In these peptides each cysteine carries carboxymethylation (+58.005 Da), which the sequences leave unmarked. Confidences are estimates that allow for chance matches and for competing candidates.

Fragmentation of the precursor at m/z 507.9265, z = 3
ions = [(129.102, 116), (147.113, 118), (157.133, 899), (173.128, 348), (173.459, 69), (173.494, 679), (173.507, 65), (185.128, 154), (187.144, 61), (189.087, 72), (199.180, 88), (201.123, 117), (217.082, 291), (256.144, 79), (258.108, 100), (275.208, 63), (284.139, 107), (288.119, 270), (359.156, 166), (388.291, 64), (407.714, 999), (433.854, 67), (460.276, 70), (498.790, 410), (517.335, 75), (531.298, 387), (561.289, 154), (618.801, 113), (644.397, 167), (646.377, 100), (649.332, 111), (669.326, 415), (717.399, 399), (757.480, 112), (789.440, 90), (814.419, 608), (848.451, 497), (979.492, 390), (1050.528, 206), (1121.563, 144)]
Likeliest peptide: AITDAAMMAEELKK, very strong
PTMs: none
Elemental formula: C64H112N16O22S2
Calculated monoisotopic mass: 1520.7579 Da
Mass error: -0.1 ppm
Share of listed intensity explained: 43%
Backbone bonds with an ion: 11 of 13
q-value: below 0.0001
Observed mass: 1520.758 Da
Annotation: 129.102 = y1-H2O | 147.113 = y1 | 157.133 = a2 | 185.128 = b2 | 258.108 = int. DAA | 275.208 = y2 | 288.119 = int. TDA | 359.156 = int. TDAA | 388.291 = y3 | 517.335 = y4 | 561.289 = y10++ | 618.801 = y11++ | 646.377 = y5 | 669.326 = y12++ | 848.451 = y7 | 979.492 = y8 | 1050.528 = y9 | 1121.563 = y10

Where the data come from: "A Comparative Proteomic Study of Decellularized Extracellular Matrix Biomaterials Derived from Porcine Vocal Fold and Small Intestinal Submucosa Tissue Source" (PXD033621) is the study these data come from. The biological source of the sample is Sus scrofa. Conditions of this sample: material: vocal fold; treatment: native (not decellularized). Proteins were proteolysed with trypsin. Measurements were performed with Orbitrap Fusion as the instrument.